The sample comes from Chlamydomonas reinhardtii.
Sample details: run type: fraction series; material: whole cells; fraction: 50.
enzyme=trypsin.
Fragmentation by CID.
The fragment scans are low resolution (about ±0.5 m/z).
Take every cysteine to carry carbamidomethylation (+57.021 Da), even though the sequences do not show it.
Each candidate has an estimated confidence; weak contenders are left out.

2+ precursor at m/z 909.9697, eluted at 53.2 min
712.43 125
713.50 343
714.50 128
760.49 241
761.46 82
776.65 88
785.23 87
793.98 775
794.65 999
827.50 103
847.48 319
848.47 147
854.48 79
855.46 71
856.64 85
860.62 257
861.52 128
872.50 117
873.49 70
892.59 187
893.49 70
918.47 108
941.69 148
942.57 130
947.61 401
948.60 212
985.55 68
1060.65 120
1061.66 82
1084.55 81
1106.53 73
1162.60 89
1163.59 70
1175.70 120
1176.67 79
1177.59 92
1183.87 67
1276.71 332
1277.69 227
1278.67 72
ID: MTPNVTDISFPADVALK
Est. probability: 0.90
Molecular formula: C81H131N19O26S | Theoretical neutral mass: 1817.9233 Da | Error: +0.8 ppm | Share of listed intensity explained: 50% | Backbone bonds with an ion: 7 of 16 | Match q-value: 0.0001 | Taxon: Chlamydomonas reinhardtii | Residues the ladder does not order: M1-T2, P3-V5, P11-K17
Labelled peaks: 713.50 (y7) | 714.50 (y7 isotope) | 793.98 (y15^2+) | 854.48 (b8-18) | 860.62 (y8) | 861.52 (y8 isotope) | 872.50 (b8) | 873.49 (b8 isotope) | 947.61 (y9) | 948.60 (y9 isotope) | 1060.65 (y10) | 1061.66 (y10 isotope) | 1106.53 (b10) | 1175.70 (y11) | 1176.67 (y11 isotope) | 1276.71 (y12) | 1277.69 (y12 isotope)